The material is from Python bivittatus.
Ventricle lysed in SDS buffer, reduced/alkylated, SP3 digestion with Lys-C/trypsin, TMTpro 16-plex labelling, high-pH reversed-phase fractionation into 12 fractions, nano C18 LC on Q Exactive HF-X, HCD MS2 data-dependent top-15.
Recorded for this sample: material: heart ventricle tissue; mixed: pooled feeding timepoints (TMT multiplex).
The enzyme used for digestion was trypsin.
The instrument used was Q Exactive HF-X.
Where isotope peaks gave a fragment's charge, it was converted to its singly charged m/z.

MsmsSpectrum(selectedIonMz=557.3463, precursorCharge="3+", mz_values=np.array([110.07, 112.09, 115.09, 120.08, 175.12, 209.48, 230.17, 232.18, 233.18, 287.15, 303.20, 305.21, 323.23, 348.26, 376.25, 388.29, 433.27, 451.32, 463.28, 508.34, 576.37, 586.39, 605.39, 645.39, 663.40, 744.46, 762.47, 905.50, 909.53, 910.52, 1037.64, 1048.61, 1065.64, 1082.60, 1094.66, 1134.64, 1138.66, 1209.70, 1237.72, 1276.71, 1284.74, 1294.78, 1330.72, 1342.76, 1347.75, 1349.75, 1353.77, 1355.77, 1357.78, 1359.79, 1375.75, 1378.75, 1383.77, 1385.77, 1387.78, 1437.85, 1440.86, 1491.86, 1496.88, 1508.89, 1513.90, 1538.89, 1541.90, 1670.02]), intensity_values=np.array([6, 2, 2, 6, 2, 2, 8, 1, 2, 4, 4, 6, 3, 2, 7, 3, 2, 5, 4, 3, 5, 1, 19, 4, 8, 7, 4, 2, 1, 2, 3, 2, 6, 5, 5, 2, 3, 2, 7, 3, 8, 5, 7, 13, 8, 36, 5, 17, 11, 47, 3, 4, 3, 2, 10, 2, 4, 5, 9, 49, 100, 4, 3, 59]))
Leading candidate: (tmtpro)-ASISVFRPGK(tmtpro) (confident)
PTMs: a TMTpro tag on the N-terminus and a TMTpro tag on K10
Molecular formula: C64[13C]14H130N16[15N]4O19
Theoretical neutral mass: 1669.0172 Da
Mass error: -0.1 ppm
Matched intensity: 29%
Bonds covered: 9 of 9
From protein: Laminin subunit beta-1 isoform X1 (LAMB1, A0A9F2N2G9)
Location: 626-635
Species: Python bivittatus
Ion assignments: 112.09 is immonium R-NH3, 120.08 is immonium F, 303.20 is y3^2, 305.21 is whole tag, 348.26 is a1, 376.25 is b1, 451.32 is y1, 463.28 is b2, 508.34 is y2, 576.37 is b3, 605.39 is y3, 645.39 is b4-H2O, 663.40 is b4, 744.46 is b5-H2O, 762.47 is b5, 909.53 is b6, 1037.64 is a7, 1048.61 is b7-NH3, 1065.64 is b7, 1094.66 is y7, 1294.78 is y9, 1670.02 is prec